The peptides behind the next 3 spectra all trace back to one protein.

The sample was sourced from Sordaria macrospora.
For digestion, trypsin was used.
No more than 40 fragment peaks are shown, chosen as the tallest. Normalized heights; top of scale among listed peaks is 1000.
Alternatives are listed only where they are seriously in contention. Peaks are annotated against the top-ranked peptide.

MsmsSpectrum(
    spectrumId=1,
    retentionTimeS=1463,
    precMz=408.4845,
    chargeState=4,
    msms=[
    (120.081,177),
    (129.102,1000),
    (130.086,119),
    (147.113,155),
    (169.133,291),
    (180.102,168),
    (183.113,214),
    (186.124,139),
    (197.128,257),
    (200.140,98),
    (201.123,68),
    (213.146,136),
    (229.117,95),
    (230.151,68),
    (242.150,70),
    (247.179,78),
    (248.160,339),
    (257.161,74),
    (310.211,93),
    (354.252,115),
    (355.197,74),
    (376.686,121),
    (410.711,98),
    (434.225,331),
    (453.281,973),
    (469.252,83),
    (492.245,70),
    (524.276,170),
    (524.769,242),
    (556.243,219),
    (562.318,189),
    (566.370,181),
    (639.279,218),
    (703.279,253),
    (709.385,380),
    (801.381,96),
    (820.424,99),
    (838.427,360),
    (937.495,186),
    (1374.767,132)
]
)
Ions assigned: 129.102 y1-H2O, 453.281 b5, 709.385 y6, 838.427 y7, 248.160 y2, 434.225 y4, 169.133 PV-CO internal, 197.128 PV internal, 524.769 y9-NH3++, 562.318 y5, 937.495 y8, 566.370 b6, 120.081 b3-H2O++, 524.276 y9-H2O++, 180.102 y3-H2O++, 147.113 y1, 186.124 GK internal, 1374.767 y12, 130.086 y1-NH3, 820.424 y7-H2O, 410.711 y7-H2O++, 229.117 VE internal, 310.211 PVI internal, 469.252 y8++, 355.197 y6++, 257.161 b3, 242.150 IQ internal, 230.151 y2-H2O, 201.123 VE-CO internal
Best hit: AGKPVIQVEFKGETK (confidence 99%)

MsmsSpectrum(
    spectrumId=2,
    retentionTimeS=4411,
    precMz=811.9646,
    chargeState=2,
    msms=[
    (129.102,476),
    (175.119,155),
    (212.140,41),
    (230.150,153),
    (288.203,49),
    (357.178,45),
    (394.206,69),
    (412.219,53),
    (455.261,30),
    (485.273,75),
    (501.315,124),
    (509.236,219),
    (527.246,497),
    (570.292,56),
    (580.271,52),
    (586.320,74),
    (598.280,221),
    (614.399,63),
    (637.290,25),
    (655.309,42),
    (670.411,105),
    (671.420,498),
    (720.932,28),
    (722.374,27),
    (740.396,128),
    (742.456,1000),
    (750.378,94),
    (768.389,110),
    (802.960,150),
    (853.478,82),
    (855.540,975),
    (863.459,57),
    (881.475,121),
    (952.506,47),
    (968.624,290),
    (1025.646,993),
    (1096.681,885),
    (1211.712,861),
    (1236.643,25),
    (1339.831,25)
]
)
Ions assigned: 742.456 y7, 1025.646 y10, 855.540 y8, 1096.681 y11, 1211.712 y12, 671.420 y6, 527.246 b5, 968.624 y9, 598.280 b6, 509.236 b5-H2O, 175.119 y1, 230.150 TK internal, 802.960 prec-H2O++, 740.396 a8, 501.315 y4, 881.475 b9, 768.389 b8, 670.411 y13++, 750.378 b8-H2O, 853.478 a9, 394.206 b4-H2O, 614.399 y5, 863.459 b9-H2O, 570.292 a6, 412.219 b4, 580.271 b6-H2O, 288.203 y2, 952.506 b10, 357.178 DAGL internal, 655.309 b7, 212.140 TK-H2O internal, 720.932 y14++, 637.290 b7-H2O
Best hit: (-17.03)-QATKDAGLIAGLNVLR (confidence 99%)

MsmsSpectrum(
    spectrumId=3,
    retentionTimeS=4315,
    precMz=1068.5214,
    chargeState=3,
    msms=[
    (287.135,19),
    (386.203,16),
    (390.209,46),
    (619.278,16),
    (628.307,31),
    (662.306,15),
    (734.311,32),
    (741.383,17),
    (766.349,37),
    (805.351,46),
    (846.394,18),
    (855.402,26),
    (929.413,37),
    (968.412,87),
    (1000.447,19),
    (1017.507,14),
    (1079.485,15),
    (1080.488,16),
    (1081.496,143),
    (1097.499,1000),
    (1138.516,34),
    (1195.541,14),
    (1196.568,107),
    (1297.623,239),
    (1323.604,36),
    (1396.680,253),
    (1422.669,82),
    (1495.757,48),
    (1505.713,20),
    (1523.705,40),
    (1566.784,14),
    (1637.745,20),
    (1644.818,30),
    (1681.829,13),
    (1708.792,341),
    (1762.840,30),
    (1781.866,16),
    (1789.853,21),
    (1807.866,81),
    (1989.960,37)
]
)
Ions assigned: 1097.499 y9, 1708.792 b16, 1396.680 y12, 1297.623 y11, 1081.496 b9, 1196.568 y10, 968.412 b8, 1422.669 b13, 1807.866 b17, 1495.757 y13, 390.209 y3, 805.351 b7, 1523.705 b14, 766.349 y6, 929.413 y7, 1989.960 b19-H2O, 1323.604 b12, 1138.516 b10, 734.311 b6, 1789.853 b17-H2O, 1637.745 b15, 1505.713 b14-H2O, 1000.447 y8, 287.135 TNA internal, 846.394 b16-NH3++, 386.203 GQVT internal, 1080.488 y9-H2O M+1, 1781.866 y16, 619.278 y5, 662.306 b12++, 1079.485 y9-H2O, 1566.784 y14, 1195.541 b11
Best hit: M(+15.99)RETAEAYLGGQVTNAVVTVPAYFNDSQR (confidence 99%)

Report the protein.
Heat shock protein 70 (SMACR_08900, A0A8S8ZGZ7).

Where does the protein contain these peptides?
AGKPVIQVEFKGETK (96-110), MRETAEAYLGGQVTNAVVTVPAYFNDSQR (125-153), QATKDAGLIAGLNVLR (154-169).

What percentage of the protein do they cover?
That is 60 of 647 residues, so 9%.